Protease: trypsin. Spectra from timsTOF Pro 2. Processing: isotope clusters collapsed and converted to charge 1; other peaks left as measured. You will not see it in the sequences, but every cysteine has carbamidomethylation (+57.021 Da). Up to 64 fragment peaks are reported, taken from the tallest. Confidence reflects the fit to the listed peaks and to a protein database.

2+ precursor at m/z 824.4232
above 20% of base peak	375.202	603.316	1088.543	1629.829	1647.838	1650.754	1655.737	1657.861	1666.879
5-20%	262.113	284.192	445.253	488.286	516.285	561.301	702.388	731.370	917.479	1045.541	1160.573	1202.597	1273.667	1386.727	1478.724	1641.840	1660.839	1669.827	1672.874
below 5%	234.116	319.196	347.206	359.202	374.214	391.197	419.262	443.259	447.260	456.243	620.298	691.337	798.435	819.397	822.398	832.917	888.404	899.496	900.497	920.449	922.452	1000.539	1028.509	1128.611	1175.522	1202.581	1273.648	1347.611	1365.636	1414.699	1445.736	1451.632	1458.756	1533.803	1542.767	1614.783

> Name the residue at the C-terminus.
It is arginine (R).

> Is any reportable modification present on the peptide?
None.

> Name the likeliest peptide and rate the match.
NFILDQTNVSAAAQR 99%

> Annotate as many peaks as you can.
prec+ = 1647.838, b5+ = 603.316, b3+ = 375.202, y13+ = 1386.727, y11+ = 1160.573, b9+ = 1045.541, y9+ = 917.479, b4+ = 488.286, y5+ = 516.285, y4+ = 445.253, b6+ = 731.370, y7+ = 702.388, y3+ = 374.214, b9-NH3+ = 1028.509, y12+ = 1273.648, y14+ = 1533.803, a3+ = 347.206

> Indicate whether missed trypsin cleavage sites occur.
No missed cleavages.

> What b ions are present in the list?
b3, b4, b5, b6 and b9.

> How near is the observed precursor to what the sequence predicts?
The m/z calculates to 824.4261, so the error is -3.5 ppm.